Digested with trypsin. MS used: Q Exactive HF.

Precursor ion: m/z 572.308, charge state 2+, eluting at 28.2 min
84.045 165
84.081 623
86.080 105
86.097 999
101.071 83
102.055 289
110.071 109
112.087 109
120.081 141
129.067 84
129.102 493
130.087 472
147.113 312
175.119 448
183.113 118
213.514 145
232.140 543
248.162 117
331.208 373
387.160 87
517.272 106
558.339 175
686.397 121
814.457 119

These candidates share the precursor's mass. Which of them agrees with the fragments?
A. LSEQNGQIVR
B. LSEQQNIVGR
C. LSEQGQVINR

B fits best. Matched b and y ion counts: 3 for A, 6 for B and 3 for C.

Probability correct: 0.99
Fragment ions:
86.10 imm. L/I
232.14 y2
175.12 y1
331.21 y3
102.06 imm. E
558.34 y5
84.05 imm. E-H2O
686.40 y6
814.46 y7
183.11 b2-H2O
112.09 imm. R-NH3
101.07 imm. Q